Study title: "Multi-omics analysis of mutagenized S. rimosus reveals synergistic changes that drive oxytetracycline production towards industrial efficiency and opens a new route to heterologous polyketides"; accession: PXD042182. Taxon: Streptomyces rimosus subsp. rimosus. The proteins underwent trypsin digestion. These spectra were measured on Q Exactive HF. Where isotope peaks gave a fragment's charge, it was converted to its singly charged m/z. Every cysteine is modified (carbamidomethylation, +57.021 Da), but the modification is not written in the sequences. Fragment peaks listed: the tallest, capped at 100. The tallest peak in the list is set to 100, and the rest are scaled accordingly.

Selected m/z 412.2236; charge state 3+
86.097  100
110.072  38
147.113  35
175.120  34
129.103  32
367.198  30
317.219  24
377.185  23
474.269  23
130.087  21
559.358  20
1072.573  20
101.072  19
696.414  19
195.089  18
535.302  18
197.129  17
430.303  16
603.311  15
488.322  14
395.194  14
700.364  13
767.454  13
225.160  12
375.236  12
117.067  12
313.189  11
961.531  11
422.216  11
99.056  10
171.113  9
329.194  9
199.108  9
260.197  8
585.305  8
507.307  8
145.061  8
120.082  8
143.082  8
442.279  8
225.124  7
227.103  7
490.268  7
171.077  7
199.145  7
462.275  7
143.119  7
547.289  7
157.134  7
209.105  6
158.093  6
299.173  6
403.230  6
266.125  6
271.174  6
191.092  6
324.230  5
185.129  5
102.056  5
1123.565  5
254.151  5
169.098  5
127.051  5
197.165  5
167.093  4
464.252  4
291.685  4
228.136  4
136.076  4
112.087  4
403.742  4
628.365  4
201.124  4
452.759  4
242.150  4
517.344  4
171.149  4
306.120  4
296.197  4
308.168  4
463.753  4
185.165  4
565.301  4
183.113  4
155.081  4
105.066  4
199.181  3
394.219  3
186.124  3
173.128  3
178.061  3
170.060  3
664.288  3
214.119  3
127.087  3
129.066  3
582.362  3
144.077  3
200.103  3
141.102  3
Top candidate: GHLGGLPEALDR (prob. 99%)
Mods: none
Molecular formula: C53H87N17O17
Precursor error: +1.9 ppm
Matched intensity: 32%
Protein: Acyl-CoA thioesterase 2 (tesB1, A0ABY3YVN0)
Position in protein: 140-151
Taxon: Streptomyces rimosus
Observed mass: 1233.649 Da
Order not fixed by the main ion series: G1-H2, L10-D11
Peaks accounted for:
- immonium L/I, 86.097
- immonium E, 102.056
- immonium H, 110.072
- immonium R-NH3, 112.087
- y1-NH3, 158.093
- a2, 167.093
- y1, 175.120
- b2, 195.089
- internal-LGG, 228.136
- a5, 394.219
- y3, 403.230
- b5, 422.216
- y9²⁺, 464.252
- y4, 474.269
- a6, 507.307
- b6, 535.302
- y5-H2O, 585.305
- y5, 603.311
- y6, 700.364